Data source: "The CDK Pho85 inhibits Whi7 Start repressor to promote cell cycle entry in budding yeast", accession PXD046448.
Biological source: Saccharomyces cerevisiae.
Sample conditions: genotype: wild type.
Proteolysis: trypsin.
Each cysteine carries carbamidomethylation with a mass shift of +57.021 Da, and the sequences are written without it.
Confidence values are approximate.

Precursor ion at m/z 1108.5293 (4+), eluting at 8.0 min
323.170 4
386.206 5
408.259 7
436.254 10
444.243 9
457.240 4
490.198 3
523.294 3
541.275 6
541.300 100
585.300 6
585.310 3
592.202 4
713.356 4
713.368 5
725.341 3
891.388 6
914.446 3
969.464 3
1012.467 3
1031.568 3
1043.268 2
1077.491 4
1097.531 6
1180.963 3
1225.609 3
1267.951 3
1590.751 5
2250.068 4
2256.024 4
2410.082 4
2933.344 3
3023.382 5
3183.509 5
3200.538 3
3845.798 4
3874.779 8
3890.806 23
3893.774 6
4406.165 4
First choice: AATAAAQQQQQQQQQQQQQQQQHQTQSISNDM[+15.9949]QVPPQIS
Estimated confidence: high, 90%
Alternative assignments: none in contention
Chemical formula: C178H288N62O69S
Calculated monoisotopic mass: 4430.0654 Da
Error: +5.1 ppm
Cleavages seen: 11 of 38
From protein: Cyclin-dependent kinases regulatory subunit (CKS1, P20486)
Protein positions: 112-150
Precursor neutral mass: 4430.088 Da
Peak labels: 323.170 [internal PPQ], 386.206 [b(5)], 436.254 [internal PPQI], 444.243 [y(4)], 457.240 [b(6)], 490.198 [internal DM[+15.9949]QV], 523.294 [y(5)-H2O], 541.300 [y(5)], 585.300 [b(7)], 713.356 [b(8)], 969.464 [b(10)], 1012.467 [y(9)-H2O], 1097.531 [b(11)], 1225.609 [b(12)], 2250.068 [b(20)], 2933.344 [y(25)-NH3], 3183.509 [b(28)-NH3], 3200.538 [b(28)], 3890.806 [b(34)]